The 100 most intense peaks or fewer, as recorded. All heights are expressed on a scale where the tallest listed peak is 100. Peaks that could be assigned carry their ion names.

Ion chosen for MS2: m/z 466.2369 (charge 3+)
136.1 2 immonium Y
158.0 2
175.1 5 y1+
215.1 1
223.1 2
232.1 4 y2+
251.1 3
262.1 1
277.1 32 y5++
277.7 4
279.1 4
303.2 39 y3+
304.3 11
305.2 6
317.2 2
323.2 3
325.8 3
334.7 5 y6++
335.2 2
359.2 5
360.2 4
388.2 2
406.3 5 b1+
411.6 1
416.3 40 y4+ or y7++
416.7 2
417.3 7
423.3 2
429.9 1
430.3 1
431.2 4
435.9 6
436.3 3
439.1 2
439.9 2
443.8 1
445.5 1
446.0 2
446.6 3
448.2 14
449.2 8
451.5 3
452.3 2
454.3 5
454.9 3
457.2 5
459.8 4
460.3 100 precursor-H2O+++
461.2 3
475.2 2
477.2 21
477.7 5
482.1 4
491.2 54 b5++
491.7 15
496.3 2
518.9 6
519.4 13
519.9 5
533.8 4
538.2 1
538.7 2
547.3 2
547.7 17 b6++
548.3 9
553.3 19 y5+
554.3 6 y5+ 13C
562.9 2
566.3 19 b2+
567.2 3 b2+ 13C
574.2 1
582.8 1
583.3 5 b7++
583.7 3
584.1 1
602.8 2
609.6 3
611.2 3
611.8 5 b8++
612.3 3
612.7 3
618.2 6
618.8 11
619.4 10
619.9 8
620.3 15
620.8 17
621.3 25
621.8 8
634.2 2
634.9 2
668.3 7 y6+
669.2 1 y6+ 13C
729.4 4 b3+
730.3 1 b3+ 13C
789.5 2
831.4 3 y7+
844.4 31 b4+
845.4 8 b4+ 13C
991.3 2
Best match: (+304.21)-TC(+57.02)YDHLAGR
Assignment confidence: 0.99
Other contenders: none found
Mods: a TMTpro tag on the N-terminus and carbamidomethylation on C2
Precursor error: -0.1 ppm
Bond coverage: 8 of 8
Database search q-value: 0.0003
Precursor neutral mass: 1395.689 Da
Order not fixed by the main ion series: none

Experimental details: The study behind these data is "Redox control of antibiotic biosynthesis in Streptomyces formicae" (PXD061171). Material from Streptomyces formicae was analysed. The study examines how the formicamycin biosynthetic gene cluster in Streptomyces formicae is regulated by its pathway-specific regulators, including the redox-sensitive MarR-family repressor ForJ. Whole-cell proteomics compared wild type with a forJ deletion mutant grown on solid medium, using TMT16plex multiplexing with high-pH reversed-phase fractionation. The protease used was trypsin. Instrument = Orbitrap Eclipse; fragmentation = CID. Low-resolution MS/MS; allow 0.5 m/z on fragment masses.